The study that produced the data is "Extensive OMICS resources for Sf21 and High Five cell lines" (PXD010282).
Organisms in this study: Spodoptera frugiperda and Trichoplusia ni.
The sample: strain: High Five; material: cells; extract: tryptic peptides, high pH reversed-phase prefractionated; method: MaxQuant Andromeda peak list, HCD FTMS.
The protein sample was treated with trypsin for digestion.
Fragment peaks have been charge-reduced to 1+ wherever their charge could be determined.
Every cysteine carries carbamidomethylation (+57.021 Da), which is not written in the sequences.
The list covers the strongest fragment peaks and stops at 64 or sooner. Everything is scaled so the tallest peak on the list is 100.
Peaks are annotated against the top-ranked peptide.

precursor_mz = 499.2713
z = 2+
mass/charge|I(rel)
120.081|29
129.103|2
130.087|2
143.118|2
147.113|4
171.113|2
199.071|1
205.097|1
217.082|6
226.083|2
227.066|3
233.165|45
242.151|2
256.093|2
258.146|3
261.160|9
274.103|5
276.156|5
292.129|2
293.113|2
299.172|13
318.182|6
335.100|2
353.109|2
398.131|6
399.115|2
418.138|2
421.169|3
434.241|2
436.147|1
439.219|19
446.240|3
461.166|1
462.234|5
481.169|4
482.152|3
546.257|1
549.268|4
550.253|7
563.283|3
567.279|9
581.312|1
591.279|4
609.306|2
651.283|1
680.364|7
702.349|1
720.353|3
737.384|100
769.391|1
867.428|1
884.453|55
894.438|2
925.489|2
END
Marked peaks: 147.113 y1, 276.156 y2, 439.219 y3, 567.279 y4, 680.364 y5, 737.384 y6, 884.453 y7, 261.160 b2, 318.182 b3, 129.103 y1-H2O, 130.087 y1-NH3, 258.146 y2-H2O, 549.268 y4-H2O, 550.253 y4-NH3, 720.353 y6-NH3, 867.428 y7-NH3, 233.165 a2, 143.118 GL-CO internal, 171.113 GL internal, 205.097 FG internal, 242.151 LQ internal, 292.129 QY internal, 293.113 YE internal, 299.172 GLQ internal, 421.169 QYE internal, 446.240 FGLQ internal, 462.234 GLQY internal, 120.081 imm. F
Best candidate: LFGLQYEK
Probability correct: 99%
Modifications: none
Formula: C48H72N10O13
Monoisotopic mass: 996.5280 Da
Intensity explained: 85%
Cleavages seen: 7 of 7
Measured neutral mass: 996.528 Da